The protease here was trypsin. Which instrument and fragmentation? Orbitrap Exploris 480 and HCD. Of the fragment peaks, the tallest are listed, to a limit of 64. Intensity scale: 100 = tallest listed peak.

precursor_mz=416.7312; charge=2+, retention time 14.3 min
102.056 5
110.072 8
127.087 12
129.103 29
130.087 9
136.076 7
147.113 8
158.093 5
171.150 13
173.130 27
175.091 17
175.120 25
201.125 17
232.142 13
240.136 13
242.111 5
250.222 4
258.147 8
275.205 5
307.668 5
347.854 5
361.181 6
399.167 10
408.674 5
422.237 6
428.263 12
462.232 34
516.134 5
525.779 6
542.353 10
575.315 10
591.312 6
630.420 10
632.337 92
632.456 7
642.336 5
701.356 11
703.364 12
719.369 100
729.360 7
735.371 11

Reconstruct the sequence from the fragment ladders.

With a charge of 2+, the precursor at m/z 416.7312 amounts to 831.448 Da as a neutral molecule.

Stepping through the y ions from the C-terminus, beginning from water plus a proton (19.018):
y1 175.120: +156.102 = R
y2 232.142: +57.022 = G
y3 361.181: +129.039 = E
y4 462.232: +101.051 = T
y5 575.315: +113.083 = L/I
y6 632.337: +57.022 = G
y7 719.369: +87.032 = S
MH+ - last y ion: 113.09 = L/I

b series from the N-terminal end, starting value H+ (1.007):
b2 201.125: +200.118 = a mass that would fit L/I + S, or T + V
b3 258.147: +57.022 = G

Peptide match LSGLTEGR; calc. mass 831.445 Da. The steps do not tell L from I, so the letters chosen there are not shown by the ladders.

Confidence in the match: firm, 99%
Assignments: 102.06 is Imm-E; 158.09 is y(1)-NH3; 173.13 is a(2); 175.12 is y(1); 201.13 is b(2); 232.14 is y(2); 240.14 is b(3)-H2O; 258.15 is b(3); 307.67 is y(6)-H2O²⁺; 361.18 is y(3); 462.23 is y(4); 575.32 is y(5); 632.34 is y(6); 701.36 is y(7)-H2O; 719.37 is y(7)